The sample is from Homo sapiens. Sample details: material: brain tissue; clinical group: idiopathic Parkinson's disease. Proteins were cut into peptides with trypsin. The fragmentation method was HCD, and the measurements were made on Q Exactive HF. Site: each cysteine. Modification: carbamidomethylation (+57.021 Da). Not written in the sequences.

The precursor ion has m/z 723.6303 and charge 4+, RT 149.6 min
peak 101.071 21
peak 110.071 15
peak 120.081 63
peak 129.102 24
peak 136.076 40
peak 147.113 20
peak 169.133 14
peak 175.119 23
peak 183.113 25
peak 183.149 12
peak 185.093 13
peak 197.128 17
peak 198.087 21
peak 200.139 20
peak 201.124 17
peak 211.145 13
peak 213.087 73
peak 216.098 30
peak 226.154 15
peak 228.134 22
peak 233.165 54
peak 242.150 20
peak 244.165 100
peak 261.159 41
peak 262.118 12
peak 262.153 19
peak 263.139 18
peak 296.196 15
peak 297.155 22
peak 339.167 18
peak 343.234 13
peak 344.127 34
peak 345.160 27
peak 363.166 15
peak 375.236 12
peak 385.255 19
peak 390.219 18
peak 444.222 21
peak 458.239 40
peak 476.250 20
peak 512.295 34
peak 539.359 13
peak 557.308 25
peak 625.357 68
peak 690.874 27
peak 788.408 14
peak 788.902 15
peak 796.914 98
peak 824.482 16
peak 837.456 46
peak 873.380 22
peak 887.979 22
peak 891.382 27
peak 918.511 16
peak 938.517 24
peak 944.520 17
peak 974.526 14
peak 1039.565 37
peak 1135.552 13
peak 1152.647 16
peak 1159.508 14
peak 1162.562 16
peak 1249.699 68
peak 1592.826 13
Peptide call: QVQEYQDLLTPVLHHTTEGYPVVPK (90%)
Mods: none
Formula: C132H203N33O40
Monoisotopic mass: 2890.4865 Da
Share of listed intensity explained: 27%
Bonds covered: 9 of 24
Source protein: Phosphorylase b kinase regulatory subunit beta (PHKB, Q93100)
Protein positions: 384-408
Species: Homo sapiens
Measured neutral mass: 2890.492 Da
Order taken from the database: Q1-V2, Q3-D7, P11-Y20, P21-V22
Fragment annotation: 101.071 -> a1 | 110.071 -> imm. H | 129.102 -> y1-H2O | 136.076 -> imm. Y | 147.113 -> y1 | 200.139 -> a2 | 226.154 -> y2-H2O | 228.134 -> b2 | 244.165 -> y2 | 296.196 -> int PVV | 339.167 -> b3-NH3 | 343.234 -> y3 | 539.359 -> y5 | 837.456 -> y15++ | 873.380 -> b7-H2O | 887.979 -> y16++ | 891.382 -> b7 | 944.520 -> y17++
Likely co-fragmented peptide: IFNTVPDMPLTNAQLHLSR, 3+, precursor 723.05. Ions: 175.119 -> y1 | 261.159 -> b2 | 262.153 -> y2 | 375.236 -> y3 | 476.250 -> b4 | 512.295 -> y4 | 938.517 -> y8 | 1039.565 -> y9 | 1152.647 -> y10 | 1249.699 -> y11 | 1592.826 -> y14